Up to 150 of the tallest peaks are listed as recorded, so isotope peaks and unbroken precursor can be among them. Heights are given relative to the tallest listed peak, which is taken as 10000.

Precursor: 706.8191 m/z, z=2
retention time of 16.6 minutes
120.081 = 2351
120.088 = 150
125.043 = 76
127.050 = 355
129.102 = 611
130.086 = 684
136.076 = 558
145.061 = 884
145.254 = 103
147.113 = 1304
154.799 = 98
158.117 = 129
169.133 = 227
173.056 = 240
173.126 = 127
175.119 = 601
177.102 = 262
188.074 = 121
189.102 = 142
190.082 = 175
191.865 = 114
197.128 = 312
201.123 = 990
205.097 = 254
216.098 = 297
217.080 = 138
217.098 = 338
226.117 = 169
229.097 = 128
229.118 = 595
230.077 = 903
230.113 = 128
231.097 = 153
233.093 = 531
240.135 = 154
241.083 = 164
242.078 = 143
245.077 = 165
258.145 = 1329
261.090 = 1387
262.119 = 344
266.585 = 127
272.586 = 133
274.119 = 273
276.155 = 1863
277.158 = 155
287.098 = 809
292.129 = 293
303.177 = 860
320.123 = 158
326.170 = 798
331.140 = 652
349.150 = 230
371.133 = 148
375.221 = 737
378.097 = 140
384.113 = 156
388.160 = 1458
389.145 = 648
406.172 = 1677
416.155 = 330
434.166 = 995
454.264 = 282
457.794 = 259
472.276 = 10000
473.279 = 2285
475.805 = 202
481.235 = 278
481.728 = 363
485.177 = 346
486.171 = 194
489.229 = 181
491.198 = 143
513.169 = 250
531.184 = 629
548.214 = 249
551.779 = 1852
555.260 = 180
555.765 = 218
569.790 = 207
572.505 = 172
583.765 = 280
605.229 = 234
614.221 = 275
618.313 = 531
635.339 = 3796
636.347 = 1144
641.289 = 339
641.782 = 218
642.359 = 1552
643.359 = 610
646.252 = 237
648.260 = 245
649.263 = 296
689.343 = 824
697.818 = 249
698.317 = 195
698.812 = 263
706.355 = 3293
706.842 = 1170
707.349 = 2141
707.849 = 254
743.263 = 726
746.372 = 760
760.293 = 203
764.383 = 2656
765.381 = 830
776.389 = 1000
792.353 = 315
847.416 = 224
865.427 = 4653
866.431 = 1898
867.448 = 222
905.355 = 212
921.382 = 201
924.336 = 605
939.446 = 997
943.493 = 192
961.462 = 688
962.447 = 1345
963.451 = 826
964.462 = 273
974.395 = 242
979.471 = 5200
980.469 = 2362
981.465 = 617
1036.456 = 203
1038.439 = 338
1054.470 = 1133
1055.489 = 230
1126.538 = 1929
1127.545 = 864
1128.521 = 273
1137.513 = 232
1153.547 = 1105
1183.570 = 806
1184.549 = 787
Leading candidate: GGN(deam)GFNTEYPVEK
Probability correct: 99%
Formula: C62H89N15O23
Calculated monoisotopic mass: 1411.6256 Da
Error: -1.4 ppm
Share of listed intensity explained: 66%
Precursor neutral mass: 1411.624 Da
Order taken from the database: G1-N3
Labelled peaks: y1 147.113 | y2 276.155 | y3 375.221 | y4 472.276 | y5 635.339 | y6 764.383 | y7 865.427 | y8 979.471 | y9 1126.538 | y10 1183.570 | b3 230.077 | b4 287.098 | b5 434.166 | b6 548.214 | b7 649.263 | y1-H2O 129.102 | y1-NH3 130.086 | y2-H2O 258.145 | y4-H2O 454.264 | y5-NH3 618.313 | y6-H2O 746.372 | y7-H2O 847.416 | y8-H2O 961.462 | y8-NH3 962.447 | y8-H2O++ 481.235 | y8-NH3++ 481.728 | y9-NH3++ 555.260 | y10-NH3++ 583.765 | y11-NH3++ 641.289 | b5-H2O 416.155 | b6-NH3 531.184 | b8-H2O 760.293 | b9-NH3 924.336 | a5 406.172 | p-H2O++ 697.818 | internal GN(deam)-CO 145.061 | internal PV-CO 169.133 | internal GN(deam) 173.056 | internal GF-CO 177.102 | internal PV 197.128 | internal VE-CO 201.123 | internal GF 205.097 | internal NT 216.098 | internal VE 229.118 | internal TE 231.097 | internal FN 262.119 | internal N(deam)GF 320.123 | internal PVE 326.170 | F immonium 120.081 | Y immonium 136.076 | y2 isotope 277.158 | y4 isotope 473.279 | y9-NH3++ isotope 555.765 | y5 isotope 636.347 | p-H2O++ isotope 698.317 | y6 isotope 765.381 | y7 isotope 866.431 | y8-NH3 isotope 963.451 | y8-NH3 2nd isotope 964.462 | y8 isotope 980.469 | y8 2nd isotope 981.465 | y9 isotope 1127.545

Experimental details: Material from Homo sapiens was analysed. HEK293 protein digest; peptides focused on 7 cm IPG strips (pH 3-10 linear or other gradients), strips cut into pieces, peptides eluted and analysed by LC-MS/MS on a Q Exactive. Conditions of this sample: run type: fraction series; strain: HEK293; material: cells; fraction: 04. The peptide ions were fragmented by HCD.